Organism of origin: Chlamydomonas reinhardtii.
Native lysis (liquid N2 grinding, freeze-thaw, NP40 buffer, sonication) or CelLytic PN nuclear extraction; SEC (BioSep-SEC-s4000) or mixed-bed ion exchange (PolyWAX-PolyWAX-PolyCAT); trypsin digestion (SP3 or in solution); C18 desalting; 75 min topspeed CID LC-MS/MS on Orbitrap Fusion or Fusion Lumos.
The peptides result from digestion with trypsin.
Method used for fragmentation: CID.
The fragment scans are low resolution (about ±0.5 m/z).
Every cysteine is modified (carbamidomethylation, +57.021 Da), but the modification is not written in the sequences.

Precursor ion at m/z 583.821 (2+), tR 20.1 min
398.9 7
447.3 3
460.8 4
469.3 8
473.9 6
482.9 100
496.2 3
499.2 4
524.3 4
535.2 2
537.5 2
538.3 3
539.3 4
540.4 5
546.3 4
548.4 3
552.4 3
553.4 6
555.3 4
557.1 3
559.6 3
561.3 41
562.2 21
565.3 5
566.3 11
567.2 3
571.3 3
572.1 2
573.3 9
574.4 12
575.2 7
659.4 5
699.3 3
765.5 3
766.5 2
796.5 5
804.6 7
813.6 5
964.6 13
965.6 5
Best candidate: AMPAHLVSNVK (0.99)
Backbone bonds with an ion: 5 of 10
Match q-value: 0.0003
Species: Chlamydomonas reinhardtii
Order not shown by the fragments: A1-M2, P3-A4, S8-K11
Peaks accounted for: {"447.3": "y4", "482.9": "y9^2", "546.3": "y5", "574.4": "precursor-H2O^2", "659.4": "y6", "796.5": "y7", "964.6": "y9", "965.6": "y9 M+1"}